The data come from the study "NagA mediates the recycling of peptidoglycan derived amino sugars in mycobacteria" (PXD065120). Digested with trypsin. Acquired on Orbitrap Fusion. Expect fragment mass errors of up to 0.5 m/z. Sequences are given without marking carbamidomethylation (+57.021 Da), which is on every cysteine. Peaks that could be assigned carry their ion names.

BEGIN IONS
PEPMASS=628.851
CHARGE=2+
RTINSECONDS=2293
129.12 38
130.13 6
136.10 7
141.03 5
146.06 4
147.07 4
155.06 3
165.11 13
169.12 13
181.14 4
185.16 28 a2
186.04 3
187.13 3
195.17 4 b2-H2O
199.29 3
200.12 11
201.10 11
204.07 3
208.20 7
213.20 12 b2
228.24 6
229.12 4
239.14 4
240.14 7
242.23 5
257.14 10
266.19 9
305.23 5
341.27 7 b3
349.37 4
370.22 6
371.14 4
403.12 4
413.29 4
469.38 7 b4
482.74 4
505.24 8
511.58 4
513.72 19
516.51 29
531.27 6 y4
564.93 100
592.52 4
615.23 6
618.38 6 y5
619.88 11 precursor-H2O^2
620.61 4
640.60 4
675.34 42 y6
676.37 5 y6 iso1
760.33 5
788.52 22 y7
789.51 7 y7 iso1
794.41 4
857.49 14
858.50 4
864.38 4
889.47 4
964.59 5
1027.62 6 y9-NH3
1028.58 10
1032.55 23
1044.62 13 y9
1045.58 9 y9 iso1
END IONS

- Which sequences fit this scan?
  1) VIQQIGSLNER [almost certain, 99%]